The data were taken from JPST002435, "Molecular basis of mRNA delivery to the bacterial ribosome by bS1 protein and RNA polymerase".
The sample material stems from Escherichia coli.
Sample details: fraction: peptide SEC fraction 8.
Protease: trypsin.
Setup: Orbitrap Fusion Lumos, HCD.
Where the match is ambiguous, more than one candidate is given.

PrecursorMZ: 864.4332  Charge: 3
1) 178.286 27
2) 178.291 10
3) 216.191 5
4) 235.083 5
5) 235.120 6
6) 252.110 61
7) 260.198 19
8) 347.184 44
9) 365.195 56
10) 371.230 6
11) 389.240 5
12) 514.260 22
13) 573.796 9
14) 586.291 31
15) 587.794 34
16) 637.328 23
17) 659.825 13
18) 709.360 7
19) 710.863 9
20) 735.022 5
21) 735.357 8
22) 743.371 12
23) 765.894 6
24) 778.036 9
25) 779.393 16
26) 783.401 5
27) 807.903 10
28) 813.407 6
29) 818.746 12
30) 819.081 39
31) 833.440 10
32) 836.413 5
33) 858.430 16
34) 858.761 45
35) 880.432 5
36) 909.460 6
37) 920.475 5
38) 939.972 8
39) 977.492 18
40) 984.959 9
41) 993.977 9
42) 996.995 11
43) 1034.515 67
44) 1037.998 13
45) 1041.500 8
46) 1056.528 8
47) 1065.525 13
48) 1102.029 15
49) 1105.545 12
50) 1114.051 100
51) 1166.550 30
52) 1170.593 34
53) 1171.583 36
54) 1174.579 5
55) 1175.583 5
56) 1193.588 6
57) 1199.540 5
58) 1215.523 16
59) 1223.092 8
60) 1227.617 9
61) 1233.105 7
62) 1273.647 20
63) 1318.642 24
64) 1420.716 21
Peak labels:
y2 +IK 260.198
y3 +E 389.240
y8 833.440
y9 +S 920.475
y10 +G 977.492
y11 +G 1034.515
y12 +H 1171.583
y12^2 586.291
y13 +F 1318.642
y13^2 659.825
y14^2 +V 709.360
y18^2 939.972
y19^2 +N 996.995
y20^2 +H 1065.525
y21^2 +P 1114.051
y22^2 +L 1170.593
y23^2 +N 1227.617
y23^3 818.746
b2 +HN 252.110
b3 +L 365.195
b9^2 514.260
b10 +F 1174.579
b10^2 587.794
b11 +V 1273.647
b11^2 637.328
b12 +F 1420.716
b12^2 710.863
b13^2 +H 779.393
b14^2 +G 807.903
b15^2 +G 836.413
b20^2 1037.998
b21^2 +Q 1102.029
b22^2 +E 1166.550
b23^2 +I 1223.092
y3-H2O 371.230
y20-H2O^2 1056.528
y21-NH3^2 1105.545
b2-NH3 235.083
b3-H2O 347.184
b19-NH3^2 993.977
p-H2O^3 858.430
p-NH3^3 858.761
internal PH 235.120
b10 isotope 1175.583
Putative peptide: HNLPHNSLNFVFHGGSGSTAQEIK (99%)
Modifications: none
Theoretical neutral mass: 2590.2677 Da
Explained intensity: 82%
Cleavages seen: 18 of 23
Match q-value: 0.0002
From protein: Fructose-bisphosphate aldolase class 2 (fbaA, P0AB72)
Measured neutral mass: 2590.278 Da
Order not shown by the fragments: S7-N9, G17-A20